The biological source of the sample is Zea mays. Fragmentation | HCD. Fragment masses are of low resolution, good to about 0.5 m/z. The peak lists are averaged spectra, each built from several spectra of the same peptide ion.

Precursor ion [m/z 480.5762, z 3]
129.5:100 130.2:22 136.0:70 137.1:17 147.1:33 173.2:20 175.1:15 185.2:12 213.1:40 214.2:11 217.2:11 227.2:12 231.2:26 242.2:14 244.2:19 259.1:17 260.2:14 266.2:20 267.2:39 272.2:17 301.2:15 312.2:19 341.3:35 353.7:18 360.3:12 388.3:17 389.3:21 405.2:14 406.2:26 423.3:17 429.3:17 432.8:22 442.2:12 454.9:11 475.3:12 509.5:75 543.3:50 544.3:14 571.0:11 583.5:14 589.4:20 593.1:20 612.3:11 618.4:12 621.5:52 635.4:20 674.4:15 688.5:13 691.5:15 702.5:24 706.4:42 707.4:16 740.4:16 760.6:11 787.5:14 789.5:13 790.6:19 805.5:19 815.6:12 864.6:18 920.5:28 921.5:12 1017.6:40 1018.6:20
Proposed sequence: KFFPDVYHQMK [0.99]
PTMs: none | Elemental formula: C69H98N16O16S
Peak assignments:
136.0  immonium Y
147.1  y1
272.2  y4++
353.7  y5++
388.3  y3-H2O or b9+++
389.3  y3-NH3 or y9+++
405.2  b3-H2O
406.2  y3
423.3  b3
509.5  y8++
543.3  y4
544.3  y4 iso1
635.4  b5
706.4  y5
707.4  y5 iso1
805.5  y6
920.5  y7
921.5  y7 iso1
1017.6  y8
1018.6  y8 iso1